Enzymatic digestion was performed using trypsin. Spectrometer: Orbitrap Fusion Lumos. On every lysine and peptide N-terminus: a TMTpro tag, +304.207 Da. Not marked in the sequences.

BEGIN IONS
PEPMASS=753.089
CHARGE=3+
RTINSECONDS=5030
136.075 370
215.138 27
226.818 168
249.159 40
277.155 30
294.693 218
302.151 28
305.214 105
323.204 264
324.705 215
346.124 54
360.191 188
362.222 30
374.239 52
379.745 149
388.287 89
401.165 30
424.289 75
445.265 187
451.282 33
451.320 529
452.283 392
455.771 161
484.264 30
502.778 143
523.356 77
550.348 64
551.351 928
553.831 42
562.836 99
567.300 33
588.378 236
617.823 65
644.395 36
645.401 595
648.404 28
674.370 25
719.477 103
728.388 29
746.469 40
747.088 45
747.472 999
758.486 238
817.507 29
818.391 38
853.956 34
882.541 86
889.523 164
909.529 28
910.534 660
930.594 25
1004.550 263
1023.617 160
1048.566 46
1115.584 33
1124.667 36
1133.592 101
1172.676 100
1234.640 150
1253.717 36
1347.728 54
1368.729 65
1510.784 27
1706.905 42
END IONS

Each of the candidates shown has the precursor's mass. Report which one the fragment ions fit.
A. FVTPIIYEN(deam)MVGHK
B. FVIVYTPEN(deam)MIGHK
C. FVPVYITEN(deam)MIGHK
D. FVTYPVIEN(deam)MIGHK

C - FVPVYITEN(deam)MIGHK. For the b and y ions, the match counts are 9 for A, 20 for B, 29 for C and 20 for D.

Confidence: very high, 99%
Peak identities:
136.075  immonium Y
215.138  int. IT
249.159  int. YI-28
277.155  int. YI
294.693  y2^2
302.151  int. MIG
305.214  whole tag
323.204  y3^2
346.124  int. TEN(deam)
360.191  int. PVY
379.745  y4^2
424.289  a1
445.265  y5^2
451.320  y1
452.283  b1
502.778  y6^2
523.356  a2
551.351  b2
567.300  y7^2
588.378  y2
617.823  y8^2
645.401  y3
648.404  b3
674.370  y9^2
719.477  a4
747.088  p-18^3
747.472  b4
758.486  y4
853.956  y12^2
882.541  a5
889.523  y5
910.534  b5
1004.550  y6
1023.617  b6
1115.584  y7-18
1124.667  b7
1133.592  y7
1234.640  y8
1253.717  b8
1347.728  y9
1368.729  b9
1510.784  y10
1706.905  y12